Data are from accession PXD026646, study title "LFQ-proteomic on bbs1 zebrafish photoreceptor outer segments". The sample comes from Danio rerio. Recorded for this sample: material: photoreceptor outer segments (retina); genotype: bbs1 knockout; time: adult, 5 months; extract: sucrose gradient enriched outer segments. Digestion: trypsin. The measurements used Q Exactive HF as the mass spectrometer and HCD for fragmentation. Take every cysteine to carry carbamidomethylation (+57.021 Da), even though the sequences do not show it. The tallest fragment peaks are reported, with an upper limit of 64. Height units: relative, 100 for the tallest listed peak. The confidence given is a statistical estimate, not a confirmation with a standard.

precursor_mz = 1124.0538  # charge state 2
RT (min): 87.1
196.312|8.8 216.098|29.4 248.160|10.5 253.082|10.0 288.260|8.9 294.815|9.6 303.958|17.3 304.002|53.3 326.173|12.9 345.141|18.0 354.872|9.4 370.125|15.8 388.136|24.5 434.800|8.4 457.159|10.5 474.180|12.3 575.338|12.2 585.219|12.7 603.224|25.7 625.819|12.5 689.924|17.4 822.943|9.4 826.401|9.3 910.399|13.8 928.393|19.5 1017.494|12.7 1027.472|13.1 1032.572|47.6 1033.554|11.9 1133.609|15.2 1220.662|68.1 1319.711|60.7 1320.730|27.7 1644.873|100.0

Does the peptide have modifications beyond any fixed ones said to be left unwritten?
No modification to report.

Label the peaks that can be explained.
y2 +TK: 248.160
y5 +VEV: 575.338
y9: 1032.572
y10 +T: 1133.609
y11 +S: 1220.662
y12 +V: 1319.711
y15 +PDI: 1644.873
y15++: 822.943
b2 +SQ: 216.098
b3 +E: 345.141
b4 +E: 474.180
b5 +E: 603.224
b8 +PDI: 928.393
b9 +V: 1027.472
b4-NH3: 457.159
b5-H2O: 585.219
internal PDI: 326.173
internal EEE-H2O: 370.125
internal EEE: 388.136

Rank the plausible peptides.
  SQEEEPDIVSTPNFVVEVTK (confidence 99%)